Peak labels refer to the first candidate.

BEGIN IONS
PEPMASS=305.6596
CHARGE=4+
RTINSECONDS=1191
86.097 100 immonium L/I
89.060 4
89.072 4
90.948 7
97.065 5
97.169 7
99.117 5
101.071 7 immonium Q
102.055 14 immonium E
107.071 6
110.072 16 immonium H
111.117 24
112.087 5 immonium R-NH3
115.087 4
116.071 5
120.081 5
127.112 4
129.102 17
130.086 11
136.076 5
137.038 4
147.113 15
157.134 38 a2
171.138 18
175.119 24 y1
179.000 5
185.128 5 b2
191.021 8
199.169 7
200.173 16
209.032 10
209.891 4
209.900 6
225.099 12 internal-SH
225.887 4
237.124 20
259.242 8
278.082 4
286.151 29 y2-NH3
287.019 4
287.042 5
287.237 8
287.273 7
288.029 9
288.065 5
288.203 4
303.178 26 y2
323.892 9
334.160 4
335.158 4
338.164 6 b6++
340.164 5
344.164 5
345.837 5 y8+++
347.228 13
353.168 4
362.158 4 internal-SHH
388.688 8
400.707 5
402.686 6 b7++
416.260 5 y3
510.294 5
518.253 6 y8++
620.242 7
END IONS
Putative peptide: AISHHEELQR [0.99]
Formula: C51H82N18O17
Precursor error: -1.0 ppm
Matched intensity: 47%
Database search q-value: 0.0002
Neutral mass: 1218.609 Da

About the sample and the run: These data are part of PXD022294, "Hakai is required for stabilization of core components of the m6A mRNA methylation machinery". The biological source of the sample is Drosophila melanogaster. Sample details: strain: S2R+; material: cells; genotype: control knockdown (lacZ dsRNA). Digestion was done with trypsin. Spectra from Q Exactive Plus, fragmentation method HCD.